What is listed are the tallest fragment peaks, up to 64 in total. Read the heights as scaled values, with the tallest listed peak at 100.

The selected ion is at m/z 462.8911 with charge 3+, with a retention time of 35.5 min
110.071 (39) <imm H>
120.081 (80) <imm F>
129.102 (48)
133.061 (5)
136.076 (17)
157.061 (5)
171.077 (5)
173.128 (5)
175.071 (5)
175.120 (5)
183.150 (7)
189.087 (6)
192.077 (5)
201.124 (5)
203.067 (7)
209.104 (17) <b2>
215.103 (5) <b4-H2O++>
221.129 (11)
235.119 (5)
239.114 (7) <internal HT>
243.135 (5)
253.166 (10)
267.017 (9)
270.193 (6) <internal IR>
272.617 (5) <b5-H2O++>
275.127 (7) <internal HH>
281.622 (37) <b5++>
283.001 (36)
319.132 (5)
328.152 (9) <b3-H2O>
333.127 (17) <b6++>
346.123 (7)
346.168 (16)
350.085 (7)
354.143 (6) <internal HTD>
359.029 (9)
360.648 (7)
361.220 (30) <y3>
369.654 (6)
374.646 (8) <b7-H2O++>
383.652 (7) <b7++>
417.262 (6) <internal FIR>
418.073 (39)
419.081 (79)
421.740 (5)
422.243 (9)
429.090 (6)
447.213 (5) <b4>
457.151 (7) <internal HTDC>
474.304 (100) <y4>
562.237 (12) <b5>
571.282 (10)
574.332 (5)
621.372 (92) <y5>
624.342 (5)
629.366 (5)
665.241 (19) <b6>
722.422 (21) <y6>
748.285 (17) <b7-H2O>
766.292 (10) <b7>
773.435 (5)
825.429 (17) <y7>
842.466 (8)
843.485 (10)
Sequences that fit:
1) AHHTDCTFIRVS [99%]
PTMs: none | Calculated monoisotopic mass: 1385.6510 Da | Precursor error: +0.3 ppm | Cleavages seen: 7 of 11 | Taxon: Homo sapiens | Residues the ladder does not order: A1-H2, H3-T4, R10-S12

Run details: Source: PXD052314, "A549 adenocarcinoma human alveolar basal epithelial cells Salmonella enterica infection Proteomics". Organisms in this study: Escherichia coli and Homo sapiens. The sample: strain: A549; material: cells. Take into account that no protease digestion was applied to these peptides. The measurements used Orbitrap Exploris 480 as the mass spectrometer and HCD for fragmentation.